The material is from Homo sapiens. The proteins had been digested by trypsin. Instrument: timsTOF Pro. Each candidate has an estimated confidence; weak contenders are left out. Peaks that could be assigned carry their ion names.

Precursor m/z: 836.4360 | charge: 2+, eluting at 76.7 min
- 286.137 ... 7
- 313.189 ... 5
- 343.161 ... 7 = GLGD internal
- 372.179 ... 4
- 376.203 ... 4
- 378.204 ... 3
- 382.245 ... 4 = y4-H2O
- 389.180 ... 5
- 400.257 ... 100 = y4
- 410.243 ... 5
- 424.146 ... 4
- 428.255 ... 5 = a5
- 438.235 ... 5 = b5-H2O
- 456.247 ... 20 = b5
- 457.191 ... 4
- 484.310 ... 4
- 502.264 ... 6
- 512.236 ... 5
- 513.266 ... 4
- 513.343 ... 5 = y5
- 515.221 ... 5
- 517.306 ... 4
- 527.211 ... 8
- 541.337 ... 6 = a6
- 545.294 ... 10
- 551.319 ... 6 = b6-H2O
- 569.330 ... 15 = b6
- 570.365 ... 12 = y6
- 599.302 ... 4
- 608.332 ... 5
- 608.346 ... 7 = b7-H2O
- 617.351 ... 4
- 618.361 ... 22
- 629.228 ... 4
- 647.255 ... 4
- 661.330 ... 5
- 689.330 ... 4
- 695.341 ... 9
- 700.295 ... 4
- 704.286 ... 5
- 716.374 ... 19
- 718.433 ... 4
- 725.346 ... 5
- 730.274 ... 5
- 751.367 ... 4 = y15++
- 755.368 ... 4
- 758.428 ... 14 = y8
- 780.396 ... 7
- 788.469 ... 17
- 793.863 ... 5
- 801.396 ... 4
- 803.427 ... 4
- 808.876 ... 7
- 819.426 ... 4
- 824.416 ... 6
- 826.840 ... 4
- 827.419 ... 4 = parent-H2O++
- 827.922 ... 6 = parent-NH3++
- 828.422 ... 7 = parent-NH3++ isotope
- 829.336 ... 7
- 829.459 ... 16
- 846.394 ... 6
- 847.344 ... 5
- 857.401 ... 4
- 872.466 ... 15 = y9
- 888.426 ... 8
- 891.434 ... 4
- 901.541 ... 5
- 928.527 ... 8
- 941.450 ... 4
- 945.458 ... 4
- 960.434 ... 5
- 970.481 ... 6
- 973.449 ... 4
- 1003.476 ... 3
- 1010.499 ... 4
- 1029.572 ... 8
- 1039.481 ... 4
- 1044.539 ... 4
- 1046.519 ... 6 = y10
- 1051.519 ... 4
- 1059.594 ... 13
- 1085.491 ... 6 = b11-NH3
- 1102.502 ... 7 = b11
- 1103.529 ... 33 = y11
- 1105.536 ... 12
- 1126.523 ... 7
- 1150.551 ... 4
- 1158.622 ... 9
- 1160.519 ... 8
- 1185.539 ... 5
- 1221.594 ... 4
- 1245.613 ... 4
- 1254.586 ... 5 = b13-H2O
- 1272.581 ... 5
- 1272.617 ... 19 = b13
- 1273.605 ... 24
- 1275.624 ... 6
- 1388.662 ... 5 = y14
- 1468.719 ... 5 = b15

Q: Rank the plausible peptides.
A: {"LGLGDLGC(pam)NGMGIPVGK": "99%"}

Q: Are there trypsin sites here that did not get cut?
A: None were missed.

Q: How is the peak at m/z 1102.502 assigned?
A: The ion at m/z 1102.502 is b11, corresponding to the first 11 residues (LGLGDLGCNGM), charge 1+.